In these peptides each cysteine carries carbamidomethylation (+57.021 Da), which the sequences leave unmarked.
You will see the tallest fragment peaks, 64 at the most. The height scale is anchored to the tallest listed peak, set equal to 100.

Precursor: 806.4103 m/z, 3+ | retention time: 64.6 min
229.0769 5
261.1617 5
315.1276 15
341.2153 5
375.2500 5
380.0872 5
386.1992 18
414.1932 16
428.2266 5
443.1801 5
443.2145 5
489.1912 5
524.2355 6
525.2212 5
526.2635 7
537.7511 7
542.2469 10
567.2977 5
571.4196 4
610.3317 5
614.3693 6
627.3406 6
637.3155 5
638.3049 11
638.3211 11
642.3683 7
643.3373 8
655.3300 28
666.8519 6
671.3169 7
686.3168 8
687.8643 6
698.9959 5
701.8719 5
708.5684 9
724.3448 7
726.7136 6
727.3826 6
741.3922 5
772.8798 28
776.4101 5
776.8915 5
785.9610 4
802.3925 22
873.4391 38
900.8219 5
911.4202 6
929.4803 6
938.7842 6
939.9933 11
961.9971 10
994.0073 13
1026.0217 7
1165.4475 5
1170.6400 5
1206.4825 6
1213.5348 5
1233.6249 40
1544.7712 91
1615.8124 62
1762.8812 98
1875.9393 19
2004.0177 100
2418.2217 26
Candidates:
  GGAEVQIFAPDVPQM(ox)HVIDHIK	90%
Modifications: oxidation on M15
Chemical formula: C108H169N29O32S
Precursor mass error: -4.9 ppm
Matched intensity: 71%
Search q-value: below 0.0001
Measured neutral mass: 2416.209 Da
Residues whose order the peaks leave open: G1-E4, P10-D11, P13-K22
Assigned peaks: y10 at 1233.6249, y11^2 at 666.8519, y13 at 1544.7712, y13^2 at 772.8798, y14 at 1615.8124, y15 at 1762.8812, y16 at 1875.9393, y17 at 2004.0177, b4 at 315.1276, b5 at 414.1932, b6 at 542.2469, b7 at 655.3300, b8 at 802.3925, b9 at 873.4391, y16-H2O^2 at 929.4803, y17-NH3^2 at 994.0073, b6-H2O at 524.2355, b6-NH3 at 525.2212, b7-H2O at 637.3155, b7-NH3 at 638.3049, a5 at 386.1992, a7 at 627.3406, internal-VQI at 341.2153

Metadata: Sample origin: Bos taurus. Conditions of this sample: strain: Holstein (donor dams); material: pooled embryos; setting: developed in vivo; time: blastocyst. Digestion was done with trypsin. Instrument | timsTOF Pro.